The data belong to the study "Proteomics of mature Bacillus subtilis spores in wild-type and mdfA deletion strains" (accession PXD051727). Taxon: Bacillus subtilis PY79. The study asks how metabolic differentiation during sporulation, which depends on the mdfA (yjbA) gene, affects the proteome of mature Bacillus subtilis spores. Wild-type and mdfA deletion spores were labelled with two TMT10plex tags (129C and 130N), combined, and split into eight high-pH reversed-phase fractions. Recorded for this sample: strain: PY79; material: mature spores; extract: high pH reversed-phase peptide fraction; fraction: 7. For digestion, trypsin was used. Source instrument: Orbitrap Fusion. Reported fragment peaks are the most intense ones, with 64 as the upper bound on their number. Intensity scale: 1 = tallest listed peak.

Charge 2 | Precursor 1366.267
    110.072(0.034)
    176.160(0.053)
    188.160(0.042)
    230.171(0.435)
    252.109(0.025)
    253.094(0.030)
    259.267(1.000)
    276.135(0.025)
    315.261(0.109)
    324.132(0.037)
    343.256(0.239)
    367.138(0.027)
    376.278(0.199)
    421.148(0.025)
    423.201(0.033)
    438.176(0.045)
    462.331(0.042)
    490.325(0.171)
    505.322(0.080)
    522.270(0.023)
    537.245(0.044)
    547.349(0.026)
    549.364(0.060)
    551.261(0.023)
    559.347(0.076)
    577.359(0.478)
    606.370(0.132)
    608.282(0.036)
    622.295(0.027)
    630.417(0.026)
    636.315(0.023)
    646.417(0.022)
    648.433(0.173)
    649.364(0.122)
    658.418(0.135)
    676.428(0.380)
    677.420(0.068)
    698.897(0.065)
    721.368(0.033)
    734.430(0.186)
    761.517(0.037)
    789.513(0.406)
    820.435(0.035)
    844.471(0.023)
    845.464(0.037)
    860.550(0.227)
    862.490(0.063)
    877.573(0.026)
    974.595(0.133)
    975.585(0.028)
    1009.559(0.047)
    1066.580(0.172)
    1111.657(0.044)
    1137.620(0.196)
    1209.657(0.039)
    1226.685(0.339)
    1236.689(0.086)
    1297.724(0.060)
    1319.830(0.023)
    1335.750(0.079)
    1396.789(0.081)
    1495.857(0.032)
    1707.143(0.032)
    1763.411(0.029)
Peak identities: 577.36 (b3), 230.17 (cleaved tag), 789.51 (b5), 676.43 (b4), 1226.69 (b9), 343.26 (b1), 860.55 (b6), 376.28 (y1), 1137.62 (y9), 734.43 (y5), 648.43 (a4), 1066.58 (y8), 490.33 (b2), 658.42 (b4-H2O), 974.60 (b7), 606.37 (y3), 315.26 (a1), 1236.69 (y10), 1396.79 (b11), 505.32 (y2), 1335.75 (y11), 559.35 (b3-H2O), 698.90 (b11++), 862.49 (y6), 549.36 (a3), 1297.72 (b10), 1009.56 (y7), 438.18 (internal ANHD), 1111.66 (b8), 462.33 (a2), 1209.66 (b9-NH3), 761.52 (a5), 845.46 (y6-NH3), 324.13 (internal HDA), 110.07 (H immonium), 423.20 (internal HDAV), 1495.86 (b12), 253.09 (internal HD), 367.14 (internal NHD), 276.14 (internal FQ), 252.11 (internal NH), 844.47 (y6-H2O)
Likeliest peptide: [+229.1629]-LFSVLANHDAVVVAGFQGATEK[+229.1629] [0.99]
Mods: a TMT 6/10/11-plex tag on the N-terminus and a TMT 6/10/11-plex tag on K22
Formula: C119[13C]8H201N29[15N]2O35
Matched intensity: 75%
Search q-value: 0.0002
Protein's organism: Bacillus subtilis
Measured neutral mass: 2730.519 Da